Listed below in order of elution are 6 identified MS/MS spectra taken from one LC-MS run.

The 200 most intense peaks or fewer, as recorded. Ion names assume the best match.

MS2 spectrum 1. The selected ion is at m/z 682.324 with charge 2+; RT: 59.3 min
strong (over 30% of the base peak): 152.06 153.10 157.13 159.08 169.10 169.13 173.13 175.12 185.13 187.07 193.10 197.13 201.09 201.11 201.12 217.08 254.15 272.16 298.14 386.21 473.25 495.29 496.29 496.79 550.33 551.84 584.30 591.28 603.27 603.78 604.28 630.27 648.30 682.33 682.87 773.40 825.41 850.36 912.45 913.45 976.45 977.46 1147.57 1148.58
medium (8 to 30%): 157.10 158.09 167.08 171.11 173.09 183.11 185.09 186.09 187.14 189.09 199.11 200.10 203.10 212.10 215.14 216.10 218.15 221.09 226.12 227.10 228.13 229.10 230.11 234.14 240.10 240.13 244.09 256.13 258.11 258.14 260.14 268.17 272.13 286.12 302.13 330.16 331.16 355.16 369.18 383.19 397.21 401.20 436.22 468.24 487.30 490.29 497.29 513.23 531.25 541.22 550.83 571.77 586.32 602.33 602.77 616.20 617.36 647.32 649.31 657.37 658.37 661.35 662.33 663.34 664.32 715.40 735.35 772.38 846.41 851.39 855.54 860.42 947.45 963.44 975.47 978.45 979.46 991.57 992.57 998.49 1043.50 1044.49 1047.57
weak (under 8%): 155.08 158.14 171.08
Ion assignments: 218.15 y2 +AK; 436.22 y4 +M(+15.99)A; 648.30 y6 +PD; 850.36 y8 +SD; 963.44 y9 +L; 185.13 b2 +AL; 272.16 b3 +S; 401.20 b4 +E; 201.12 y2-NH3; 584.30 y6-CH4SO; 254.15 b3-H2O; 383.19 b4-H2O; 157.13 a2; 158.14 a2 iso1
First choice: ALSELSDPDM(+15.99)AAK (99%)
PTMs: oxidation on M10
Measured neutral mass: 1362.633 Da
Likely interfering peptide: GVPMGM(+15.99)DAISPNR/2 at m/z 680.82, with 157.10 b2; 175.12 y1; 386.21 y3; 473.25 y4; 657.37 y6; 976.45 y9

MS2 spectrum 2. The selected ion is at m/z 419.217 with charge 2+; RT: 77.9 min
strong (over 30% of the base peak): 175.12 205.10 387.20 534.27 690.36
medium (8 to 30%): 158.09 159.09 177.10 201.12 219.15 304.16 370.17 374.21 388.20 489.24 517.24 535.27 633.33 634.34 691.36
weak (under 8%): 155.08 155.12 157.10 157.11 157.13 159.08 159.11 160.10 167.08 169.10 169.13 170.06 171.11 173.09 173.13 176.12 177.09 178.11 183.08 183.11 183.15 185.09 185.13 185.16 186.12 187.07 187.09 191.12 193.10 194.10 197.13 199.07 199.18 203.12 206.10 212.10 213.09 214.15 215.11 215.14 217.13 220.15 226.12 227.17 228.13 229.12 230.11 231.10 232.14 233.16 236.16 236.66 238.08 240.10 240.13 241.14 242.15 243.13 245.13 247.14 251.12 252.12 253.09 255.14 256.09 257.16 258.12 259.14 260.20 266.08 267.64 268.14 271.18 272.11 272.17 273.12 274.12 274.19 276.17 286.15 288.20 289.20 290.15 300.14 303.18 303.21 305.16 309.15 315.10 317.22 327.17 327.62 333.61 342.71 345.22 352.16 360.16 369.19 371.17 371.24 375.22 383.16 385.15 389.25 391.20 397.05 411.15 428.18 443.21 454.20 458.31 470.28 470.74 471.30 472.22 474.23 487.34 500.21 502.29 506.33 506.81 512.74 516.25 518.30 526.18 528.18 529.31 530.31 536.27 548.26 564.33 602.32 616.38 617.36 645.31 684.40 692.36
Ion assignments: 175.12 y1 +R; 290.15 y2 +D; 387.20 y3 +P; 534.27 y4 +F; 267.64 y4(2+); 633.33 y5 +V; 690.36 y6 +G; 205.10 b2 +FG; 304.16 b3 +V; 157.11 y1-H2O; 158.09 y1-NH3; 273.12 y2-NH3; 369.19 y3-H2O; 370.17 y3-NH3; 516.25 y4-H2O; 517.24 y4-NH3; 187.09 b2-H2O; 286.15 b3-H2O; 177.10 a2; 276.17 a3; 157.10 internal GV; 185.09 internal PD-CO; 213.09 internal PD; 217.13 internal FP-CO; 219.15 internal VF-CO; 245.13 internal FP; 247.14 internal VF; 360.16 internal FPD; 176.12 y1 iso1; 178.11 a2 iso1; 206.10 b2 iso1; 220.15 internal VF-CO iso1; 268.14 y4(2+) iso1; 274.12 y2-NH3 iso1; 305.16 b3 iso1; 371.17 y3-NH3 iso1; 388.20 y3 iso1; 535.27 y4 iso1; 536.27 y4 iso2; 634.34 y5 iso1; 691.36 y6 iso1; 692.36 y6 iso2
First choice: FGVFPDR (99%)
PTMs: none
Measured neutral mass: 836.419 Da

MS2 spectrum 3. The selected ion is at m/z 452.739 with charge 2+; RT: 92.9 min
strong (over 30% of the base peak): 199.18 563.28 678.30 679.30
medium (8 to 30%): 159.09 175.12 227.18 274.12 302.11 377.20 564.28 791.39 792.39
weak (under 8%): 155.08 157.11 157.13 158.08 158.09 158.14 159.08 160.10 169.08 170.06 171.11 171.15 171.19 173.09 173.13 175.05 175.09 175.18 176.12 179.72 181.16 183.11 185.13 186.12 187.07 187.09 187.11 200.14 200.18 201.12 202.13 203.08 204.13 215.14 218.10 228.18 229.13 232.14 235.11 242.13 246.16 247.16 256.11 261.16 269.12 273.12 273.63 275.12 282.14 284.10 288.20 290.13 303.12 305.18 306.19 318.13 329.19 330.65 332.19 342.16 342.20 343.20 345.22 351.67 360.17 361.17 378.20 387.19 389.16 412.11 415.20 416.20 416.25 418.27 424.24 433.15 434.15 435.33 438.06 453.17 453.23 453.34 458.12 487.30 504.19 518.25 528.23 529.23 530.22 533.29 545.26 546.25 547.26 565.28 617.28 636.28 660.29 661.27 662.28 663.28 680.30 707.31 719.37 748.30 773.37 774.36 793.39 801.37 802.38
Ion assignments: 175.12 y1 +R; 246.16 y2 +A; 377.20 y3 +M; 563.28 y4 +W; 282.14 y4(2+); 678.30 y5 +D; 791.39 y6 +L; 227.18 b2 +LL; 342.20 b3 +D; 157.11 y1-H2O; 158.09 y1-NH3; 229.13 y2-NH3; 360.17 y3-NH3; 545.26 y4-H2O; 546.25 y4-NH3; 273.63 y4-NH3(2+); 660.29 y5-H2O; 661.27 y5-NH3; 330.65 y5-H2O(2+); 773.37 y6-H2O; 774.36 y6-NH3; 387.19 y6-H2O(2+); 199.18 a2; 175.09 internal MA-CO; 203.08 internal MA; 274.12 internal DW-CO; 290.13 internal WM-CO; 302.11 internal DW; 318.13 internal WM; 389.16 internal WMA; 415.20 internal LDW; 433.15 internal DWM; 504.19 internal DWMA; 159.09 imm. W; 160.10 imm. W iso1; 176.12 y1 iso1; 200.18 a2 iso1; 228.18 b2 iso1; 247.16 y2 iso1; 275.12 internal DW-CO iso1; 303.12 internal DW iso1; 343.20 b3 iso1; 361.17 y3-NH3 iso1; 378.20 y3 iso1; 416.20 internal LDW iso1; 434.15 internal DWM iso1; 547.26 y4-NH3 iso1; 564.28 y4 iso1; 565.28 y4 iso2; 662.28 y5-NH3 iso1; 679.30 y5 iso1; 680.30 y5 iso2; 792.39 y6 iso1; 793.39 y6 iso2
First choice: LLDWMAR (99%)
PTMs: none
Measured neutral mass: 903.463 Da

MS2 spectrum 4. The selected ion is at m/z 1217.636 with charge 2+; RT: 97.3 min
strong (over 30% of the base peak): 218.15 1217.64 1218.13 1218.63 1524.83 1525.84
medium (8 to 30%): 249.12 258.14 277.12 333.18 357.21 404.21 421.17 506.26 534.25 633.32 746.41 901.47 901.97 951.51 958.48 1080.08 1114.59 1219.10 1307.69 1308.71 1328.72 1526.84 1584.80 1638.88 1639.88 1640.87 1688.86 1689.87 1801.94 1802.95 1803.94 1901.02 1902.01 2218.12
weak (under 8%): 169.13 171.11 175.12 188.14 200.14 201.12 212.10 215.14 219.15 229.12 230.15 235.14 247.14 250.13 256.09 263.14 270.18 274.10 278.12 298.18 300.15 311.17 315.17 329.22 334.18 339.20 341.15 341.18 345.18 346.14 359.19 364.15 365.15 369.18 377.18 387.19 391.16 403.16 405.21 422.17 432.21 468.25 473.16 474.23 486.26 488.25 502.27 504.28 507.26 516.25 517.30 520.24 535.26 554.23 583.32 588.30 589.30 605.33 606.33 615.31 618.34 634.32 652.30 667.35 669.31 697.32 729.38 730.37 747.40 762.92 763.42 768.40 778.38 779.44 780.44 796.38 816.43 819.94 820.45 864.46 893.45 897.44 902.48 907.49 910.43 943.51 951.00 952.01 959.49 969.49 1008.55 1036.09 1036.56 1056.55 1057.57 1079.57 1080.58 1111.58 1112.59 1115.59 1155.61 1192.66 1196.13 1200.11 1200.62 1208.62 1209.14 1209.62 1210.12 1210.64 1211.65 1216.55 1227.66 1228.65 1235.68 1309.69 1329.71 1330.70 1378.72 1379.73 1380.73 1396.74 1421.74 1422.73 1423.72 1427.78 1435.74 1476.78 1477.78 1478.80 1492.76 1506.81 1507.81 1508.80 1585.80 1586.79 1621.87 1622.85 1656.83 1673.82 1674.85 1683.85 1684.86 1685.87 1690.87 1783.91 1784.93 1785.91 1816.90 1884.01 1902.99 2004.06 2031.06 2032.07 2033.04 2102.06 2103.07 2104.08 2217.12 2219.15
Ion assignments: 218.15 y2 +AK; 333.18 y3 +D; 404.21 y4 +A; 517.30 y5 +I; 618.34 y6 +T; 746.41 y7 +Q; 958.48 y9 +PD; 1114.59 y10 +R; 1227.66 y11 +L; 1328.72 y12 +T; 1427.78 y13 +V; 1524.83 y14 +P; 762.92 y14(2+); 1638.88 y15 +N; 819.94 y15(2+); 1801.94 y16 +Y; 901.47 y16(2+); 1901.02 y17 +V; 951.00 y17(2+); 1079.57 y20(2+) +SGI; 277.12 b2 +FE; 364.15 b3 +S; 421.17 b4 +G; 534.25 b5 +I; 633.32 b6 +V; 796.38 b7 +Y; 910.43 b8 +N; 1476.78 b13; 1688.86 b15 +PD; 1816.90 b16 +Q; 2031.06 b18 +TI; 2102.06 b19 +A; 2217.12 b20 +D; 200.14 y2-H2O; 201.12 y2-NH3; 315.17 y3-H2O; 387.19 y4-NH3; 729.38 y7-NH3; 605.33 y11-H2O(2+); 1506.81 y14-H2O; 1507.81 y14-NH3; 1621.87 y15-NH3; 1783.91 y16-H2O; 1784.93 y16-NH3; 1884.01 y17-NH3; 346.14 b3-H2O; 403.16 b4-H2O; 516.25 b5-H2O; 615.31 b6-H2O; 778.38 b7-H2O; 249.12 a2; 506.26 a5; 1208.62 precursor-H2O(2+); 1217.64 precursor(2+); 171.11 internal GI; 212.10 internal NP; 215.14 internal TL; 235.14 internal VY-CO; 256.09 internal ESG-H2O; 258.14 internal SGI; 263.14 internal VY; 270.18 internal GIV; 274.10 internal ESG; 298.18 internal PVT; 300.15 internal IAD; 311.17 internal NPV; 341.15 internal PDQ; 357.21 internal SGIV; 377.18 internal VYN; 474.23 internal VYNP; 219.15 y2 iso1; 250.13 a2 iso1; 334.18 y3 iso1; 365.15 b3 iso1; 422.17 b4 iso1; 507.26 a5 iso1; 763.42 y14(2+) iso1; 901.97 y16(2+) iso1; 902.48 y16(2+) iso2; 951.51 y17(2+) iso1; 952.01 y17(2+) iso2; 1080.08 y20(2+) iso1; 1080.58 y20(2+) iso2; 1115.59 y10 iso1; 1218.13 precursor(2+) iso1; 1218.63 precursor(2+) iso2; 1228.65 y11 iso1; 1329.71 y12 iso1; 1477.78 b13 iso1; 1508.80 y14-NH3 iso1; 1525.84 y14 iso1; 1526.84 y14 iso2; 1639.88 y15 iso1; 1689.87 b15 iso1; 1690.87 b15 iso2; 1802.95 y16 iso1; 1803.94 y16 iso2; 1902.01 y17 iso1; 2032.07 b18 iso1; 2103.07 b19 iso1; 2104.08 b19 iso2; 2218.12 b20 iso1
First choice: FESGIVYNPVTLRPDQTIADAK (99%)
PTMs: none
Measured neutral mass: 2433.257 Da

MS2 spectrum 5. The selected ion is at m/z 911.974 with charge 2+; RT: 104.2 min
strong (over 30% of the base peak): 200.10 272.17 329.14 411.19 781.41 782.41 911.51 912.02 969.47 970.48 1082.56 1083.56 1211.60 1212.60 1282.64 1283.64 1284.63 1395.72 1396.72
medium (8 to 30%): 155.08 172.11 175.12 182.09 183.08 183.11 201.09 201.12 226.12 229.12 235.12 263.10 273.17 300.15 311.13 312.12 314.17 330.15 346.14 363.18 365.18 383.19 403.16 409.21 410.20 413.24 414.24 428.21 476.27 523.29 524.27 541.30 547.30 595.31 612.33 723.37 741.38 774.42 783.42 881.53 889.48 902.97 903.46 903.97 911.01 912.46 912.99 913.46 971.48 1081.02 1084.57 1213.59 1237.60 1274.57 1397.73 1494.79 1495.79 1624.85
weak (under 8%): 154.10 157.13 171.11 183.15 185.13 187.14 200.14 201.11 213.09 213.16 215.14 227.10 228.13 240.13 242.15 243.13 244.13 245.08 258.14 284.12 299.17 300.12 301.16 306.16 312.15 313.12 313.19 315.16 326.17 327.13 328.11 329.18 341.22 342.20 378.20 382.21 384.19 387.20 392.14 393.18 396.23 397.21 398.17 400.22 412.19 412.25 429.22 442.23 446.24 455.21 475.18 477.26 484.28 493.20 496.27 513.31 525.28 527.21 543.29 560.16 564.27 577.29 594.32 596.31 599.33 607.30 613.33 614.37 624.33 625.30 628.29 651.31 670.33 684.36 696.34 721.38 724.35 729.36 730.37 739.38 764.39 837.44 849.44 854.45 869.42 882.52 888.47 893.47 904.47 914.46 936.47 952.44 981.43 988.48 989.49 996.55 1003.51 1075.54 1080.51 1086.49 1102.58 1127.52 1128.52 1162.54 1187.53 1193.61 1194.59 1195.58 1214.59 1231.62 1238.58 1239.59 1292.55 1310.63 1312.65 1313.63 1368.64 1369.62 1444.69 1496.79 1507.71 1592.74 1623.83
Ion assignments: 175.12 y1 +R; 306.16 y2 +M; 363.18 y3 +G; 476.27 y4 +I; 547.30 y5 +A; 684.36 y6 +H; 781.41 y7 +P; 969.47 y9 +GM; 1082.56 y10 +L; 1211.60 y11 +E; 1282.64 y12 +A; 1395.72 y13 +L; 1494.79 y14 +V; 1623.83 y15 +E; 200.10 b2 +QA; 329.14 b3 +E; 428.21 b4 +V; 541.30 b5 +L; 612.33 b6 +A; 741.38 b7 +E; 764.39 y7-NH3; 952.44 y9-NH3; 739.38 y14-NH3(2+); 182.09 b2-H2O; 183.08 b2-NH3; 311.13 b3-H2O; 312.12 b3-NH3; 410.20 b4-H2O; 411.19 b4-NH3; 523.29 b5-H2O; 524.27 b5-NH3; 594.32 b6-H2O; 595.31 b6-NH3; 723.37 b7-H2O; 724.35 b7-NH3; 837.44 b8-NH3; 893.47 b9-H2O; 172.11 a2; 400.22 a4; 902.97 precursor-H2O(2+); 157.13 internal LA-CO; 185.13 internal LA; 201.09 internal AE; 201.12 internal EV-CO; 213.16 internal VL; 215.14 internal EL-CO; 229.12 internal EV; 235.12 internal PH; 242.15 internal AIG; 243.13 internal EL; 300.15 internal AEV; 314.17 internal LAE; 342.20 internal EVL; 413.24 internal AEVL; 607.30 internal PHAIGM; 201.11 b2 iso1; 301.16 internal AEV iso1; 313.12 b3-NH3 iso1; 330.15 b3 iso1; 412.19 b4-NH3 iso1; 429.22 b4 iso1; 525.28 b5-NH3 iso1; 596.31 b6-NH3 iso1; 782.41 y7 iso1; 783.42 y7 iso2; 903.46 precursor-H2O(2+) iso1; 903.97 precursor-H2O(2+) iso2; 904.47 precursor-H2O(2+) iso3; 970.48 y9 iso1; 971.48 y9 iso2; 1083.56 y10 iso1; 1084.57 y10 iso2; 1212.60 y11 iso1; 1283.64 y12 iso1; 1396.72 y13 iso1; 1397.73 y13 iso2; 1495.79 y14 iso1; 1496.79 y14 iso2
First choice: QAEVLAELGMPHAIGMR (90%)
PTMs: none
Measured neutral mass: 1821.933 Da
Likely interfering peptide: VAKDYPEVELSHMYADNGAMQLVR/3 at m/z 912.77, with 171.11 b2; 414.24 b4; 577.29 b5; 774.42 y7; 888.47 y8; 1231.62 b11; 1237.60 y11; 1368.64 y12

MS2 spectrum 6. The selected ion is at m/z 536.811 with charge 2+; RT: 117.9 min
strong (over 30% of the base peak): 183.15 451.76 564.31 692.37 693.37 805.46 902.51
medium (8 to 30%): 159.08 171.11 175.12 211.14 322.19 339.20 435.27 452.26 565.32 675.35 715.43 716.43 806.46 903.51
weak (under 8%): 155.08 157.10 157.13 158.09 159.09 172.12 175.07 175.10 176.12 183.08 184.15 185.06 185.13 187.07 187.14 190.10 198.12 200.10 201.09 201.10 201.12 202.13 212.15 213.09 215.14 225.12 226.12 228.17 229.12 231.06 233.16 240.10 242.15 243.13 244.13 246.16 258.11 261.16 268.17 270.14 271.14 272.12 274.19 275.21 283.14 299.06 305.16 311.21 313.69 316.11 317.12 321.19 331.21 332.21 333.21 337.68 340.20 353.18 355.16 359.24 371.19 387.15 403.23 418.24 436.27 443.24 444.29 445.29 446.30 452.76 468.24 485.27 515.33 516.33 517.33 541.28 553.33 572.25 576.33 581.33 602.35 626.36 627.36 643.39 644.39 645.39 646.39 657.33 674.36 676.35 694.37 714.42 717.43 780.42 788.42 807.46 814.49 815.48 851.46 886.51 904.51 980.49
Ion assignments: 175.12 y1 +R; 322.19 y2 +F; 435.27 y3 +L; 564.31 y4 +E; 692.37 y5 +Q; 805.46 y6 +L; 403.23 y6(2+); 902.51 y7 +P; 451.76 y7(2+); 171.11 b2 +GL; 268.17 b3 +P; 158.09 y1-NH3; 305.16 y2-NH3; 418.24 y3-NH3; 674.36 y5-H2O; 675.35 y5-NH3; 337.68 y5-H2O(2+); 788.42 y6-NH3; 443.24 y7-NH3(2+); 183.15 internal LP-CO; 211.14 internal LP; 215.14 internal EL-CO; 225.12 internal EL-H2O; 233.16 internal LF-CO; 240.10 internal QE-H2O; 242.15 internal LQ; 243.13 internal EL; 258.11 internal QE; 261.16 internal LF; 339.20 internal PLQ; 353.18 internal LQE-H2O; 371.19 internal LQE; 468.24 internal PLQE; 581.33 internal PLQEL; 172.12 b2 iso1; 176.12 y1 iso1; 184.15 internal LP-CO iso1; 212.15 internal LP iso1; 436.27 y3 iso1; 452.26 y7(2+) iso1; 452.76 y7(2+) iso2; 565.32 y4 iso1; 676.35 y5-NH3 iso1; 693.37 y5 iso1; 694.37 y5 iso2; 806.46 y6 iso1; 807.46 y6 iso2; 903.51 y7 iso1; 904.51 y7 iso2
First choice: GLPLQELFR (99%)
PTMs: none
Measured neutral mass: 1071.607 Da

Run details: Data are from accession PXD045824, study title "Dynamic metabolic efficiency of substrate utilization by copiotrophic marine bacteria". Species in the dataset: Alteromonas macleodii and Ruegeria pomeroyi DSS-3. Conditions of this sample: strain: DSS-3; material: cells; medium: acetate. Enzyme: trypsin. The peptides were measured on Orbitrap Fusion.